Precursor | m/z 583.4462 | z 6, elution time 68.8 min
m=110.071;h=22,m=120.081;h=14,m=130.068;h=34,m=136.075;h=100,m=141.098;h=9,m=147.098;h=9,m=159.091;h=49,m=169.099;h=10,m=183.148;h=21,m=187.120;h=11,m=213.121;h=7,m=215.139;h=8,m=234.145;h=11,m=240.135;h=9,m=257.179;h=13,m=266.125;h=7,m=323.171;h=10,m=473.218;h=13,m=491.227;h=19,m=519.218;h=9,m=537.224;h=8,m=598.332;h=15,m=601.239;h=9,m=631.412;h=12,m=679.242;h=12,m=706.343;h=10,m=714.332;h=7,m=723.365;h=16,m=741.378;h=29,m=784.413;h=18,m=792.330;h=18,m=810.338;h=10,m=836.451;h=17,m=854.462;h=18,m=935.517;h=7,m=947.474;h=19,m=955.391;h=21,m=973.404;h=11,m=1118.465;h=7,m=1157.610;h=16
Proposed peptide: EEDWHLYYQYNPAATIWGTPLYWGHAVSK
Estimated probability: 0.90
Next best: -
Mods: none; Molecular formula: C167H223N39O45; Calculated monoisotopic mass: 3494.6360 Da; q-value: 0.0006; Residues the ladder does not order: E1-L6, Y8-T19, P20-L21, G24-V27, S28-K29
Peak identities:
234.145	y2
598.332	y6
784.413	y7
947.474	y8
1157.610	y10
810.338	b6
973.404	b7
679.242	b5-H2O
792.330	b6-H2O
955.391	b7-H2O
1118.465	b8-H2O
215.139	int(TI)
240.135	int(PAA)
266.125	int(GHA)
110.071	immonium H
136.075	immonium Y
159.091	immonium W

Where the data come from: Digestion of the proteins employed trypsin.